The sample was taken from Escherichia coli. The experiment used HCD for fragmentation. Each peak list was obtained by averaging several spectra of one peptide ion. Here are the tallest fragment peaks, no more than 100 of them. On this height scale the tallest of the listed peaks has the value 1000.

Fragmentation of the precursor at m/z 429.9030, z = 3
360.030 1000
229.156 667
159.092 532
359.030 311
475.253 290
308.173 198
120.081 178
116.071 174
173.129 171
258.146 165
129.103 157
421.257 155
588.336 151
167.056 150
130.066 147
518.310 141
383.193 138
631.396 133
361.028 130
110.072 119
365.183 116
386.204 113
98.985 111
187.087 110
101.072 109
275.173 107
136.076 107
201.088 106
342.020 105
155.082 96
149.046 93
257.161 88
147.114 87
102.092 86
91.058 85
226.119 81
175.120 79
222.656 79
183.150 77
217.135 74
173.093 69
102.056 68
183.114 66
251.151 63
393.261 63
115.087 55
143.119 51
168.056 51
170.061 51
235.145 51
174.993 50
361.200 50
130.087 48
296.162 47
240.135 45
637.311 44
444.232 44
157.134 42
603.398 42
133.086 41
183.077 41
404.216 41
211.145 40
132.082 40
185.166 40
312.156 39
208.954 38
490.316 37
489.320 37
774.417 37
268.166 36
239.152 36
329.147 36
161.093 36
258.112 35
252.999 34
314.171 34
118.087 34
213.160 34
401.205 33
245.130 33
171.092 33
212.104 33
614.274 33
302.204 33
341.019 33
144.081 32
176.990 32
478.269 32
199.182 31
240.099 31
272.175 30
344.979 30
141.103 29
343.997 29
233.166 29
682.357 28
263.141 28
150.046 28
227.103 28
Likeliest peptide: EALSLWLAEQK
Match probability: 99%
Chemical formula: C59H94N14O18
Monoisotopic mass: 1286.6871 Da
Matched intensity: 27%
Protein: Uncharacterized protein YebG (yebG, P0ACY9)
Protein positions: 55-65
Taxon: Escherichia coli
Fragment ions:
y1: 147.114
y2: 275.173
y3: 404.216
y4: 475.253
y5: 588.336
y6: 774.417
b2: 201.088
b3: 314.171
b4: 401.205
y1-H2O: 129.103
y1-NH3: 130.087
y2-H2O: 257.161
y2-NH3: 258.146
y3-H2O: 386.204
b2-H2O: 183.077
b3-H2O: 296.162
b4-H2O: 383.193
b6-H2O: 682.357
a1: 102.056
a2: 173.093
internal AEQ: 329.147
Imm-Q: 101.072
Imm-W: 159.092